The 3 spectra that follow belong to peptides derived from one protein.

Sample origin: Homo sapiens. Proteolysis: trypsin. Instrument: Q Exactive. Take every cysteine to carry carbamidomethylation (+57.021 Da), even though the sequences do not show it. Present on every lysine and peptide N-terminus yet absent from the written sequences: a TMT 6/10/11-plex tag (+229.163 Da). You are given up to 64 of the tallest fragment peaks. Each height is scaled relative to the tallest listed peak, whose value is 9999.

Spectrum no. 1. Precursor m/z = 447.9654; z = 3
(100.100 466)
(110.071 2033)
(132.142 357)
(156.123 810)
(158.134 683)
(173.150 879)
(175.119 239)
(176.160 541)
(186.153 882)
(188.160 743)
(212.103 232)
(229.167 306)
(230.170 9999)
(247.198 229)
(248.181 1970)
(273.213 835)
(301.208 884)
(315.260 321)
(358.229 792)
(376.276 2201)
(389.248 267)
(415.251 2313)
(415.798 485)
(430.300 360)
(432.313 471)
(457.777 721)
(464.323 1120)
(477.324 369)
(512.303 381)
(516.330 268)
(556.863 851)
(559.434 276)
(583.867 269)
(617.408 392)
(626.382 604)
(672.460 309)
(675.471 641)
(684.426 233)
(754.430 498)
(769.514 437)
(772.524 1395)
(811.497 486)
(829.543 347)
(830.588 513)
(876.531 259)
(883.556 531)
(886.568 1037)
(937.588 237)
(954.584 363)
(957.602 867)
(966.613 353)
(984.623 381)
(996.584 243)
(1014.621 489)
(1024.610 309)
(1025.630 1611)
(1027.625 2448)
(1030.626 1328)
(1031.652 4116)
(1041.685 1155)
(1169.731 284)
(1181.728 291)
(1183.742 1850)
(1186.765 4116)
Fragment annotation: 230.170 whole tag, 273.213 a1, 301.208 b1, 358.229 b2, 376.276 y1, 415.251 b3, 415.798 y3++, 464.323 y4++, 512.303 b4, 830.588 y3, 966.613 b6, 1041.685 y6
Top candidate: AGGPPKK, probability 0.98

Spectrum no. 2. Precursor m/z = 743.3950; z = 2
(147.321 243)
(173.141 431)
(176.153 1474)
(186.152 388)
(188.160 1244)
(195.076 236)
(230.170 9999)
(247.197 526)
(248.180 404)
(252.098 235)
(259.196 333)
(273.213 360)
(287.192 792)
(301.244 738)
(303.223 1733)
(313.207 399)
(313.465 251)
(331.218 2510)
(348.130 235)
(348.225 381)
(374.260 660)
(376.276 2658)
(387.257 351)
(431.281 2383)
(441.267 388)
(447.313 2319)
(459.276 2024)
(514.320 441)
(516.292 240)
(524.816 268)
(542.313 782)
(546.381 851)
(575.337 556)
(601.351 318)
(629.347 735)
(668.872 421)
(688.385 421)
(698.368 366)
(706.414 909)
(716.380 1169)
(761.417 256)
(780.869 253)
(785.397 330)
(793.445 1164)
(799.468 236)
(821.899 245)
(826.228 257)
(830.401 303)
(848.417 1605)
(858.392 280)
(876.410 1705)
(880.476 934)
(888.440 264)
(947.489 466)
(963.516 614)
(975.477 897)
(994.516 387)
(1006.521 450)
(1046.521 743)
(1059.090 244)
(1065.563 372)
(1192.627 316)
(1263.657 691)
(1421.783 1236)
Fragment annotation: 230.170 whole tag, 303.223 a1, 331.218 b1, 376.276 y1, 431.281 a2, 441.267 b2-H2O, 447.313 y2, 459.276 b2, 542.313 b3-CH4SO, 546.381 y3, 629.347 b4-CH4SO, 706.414 y4, 716.380 b5-CH4SO, 793.445 y5, 876.410 b6-CH4SO, 880.476 y6, 963.516 y7-CH4SO, 975.477 b7-CH4SO
Top candidate: TQM(+15.99)SSCVAK, probability 0.99

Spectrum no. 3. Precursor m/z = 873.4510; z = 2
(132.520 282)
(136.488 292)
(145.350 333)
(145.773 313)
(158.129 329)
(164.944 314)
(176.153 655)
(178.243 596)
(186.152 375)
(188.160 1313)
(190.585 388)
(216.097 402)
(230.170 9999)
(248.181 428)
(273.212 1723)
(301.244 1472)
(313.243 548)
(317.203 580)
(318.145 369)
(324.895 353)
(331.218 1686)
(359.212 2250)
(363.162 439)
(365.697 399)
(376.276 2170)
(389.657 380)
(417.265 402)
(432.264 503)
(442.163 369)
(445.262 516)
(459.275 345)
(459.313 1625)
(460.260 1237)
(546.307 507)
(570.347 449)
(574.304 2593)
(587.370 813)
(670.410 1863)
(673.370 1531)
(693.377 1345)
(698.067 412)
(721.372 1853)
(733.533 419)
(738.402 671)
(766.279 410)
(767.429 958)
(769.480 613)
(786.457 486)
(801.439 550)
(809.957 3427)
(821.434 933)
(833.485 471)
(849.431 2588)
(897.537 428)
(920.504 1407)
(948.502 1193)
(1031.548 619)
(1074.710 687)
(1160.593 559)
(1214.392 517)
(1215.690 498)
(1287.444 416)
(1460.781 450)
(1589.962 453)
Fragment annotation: 230.170 whole tag, 331.218 a1, 359.212 b1, 376.276 y1, 432.264 a2, 459.313 y2-CH4SO, 460.260 b2, 546.307 a3, 574.304 b3, 587.370 y3-CH4SO, 693.377 a4, 721.372 b4, 821.434 a5, 849.431 b5, 920.504 a6, 948.502 b6
Top candidate: ETNFQVM(+15.99)QM(+15.99)K, probability 0.99

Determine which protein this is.
Cytoskeleton-associated protein 5 (CKAP5, Q14008).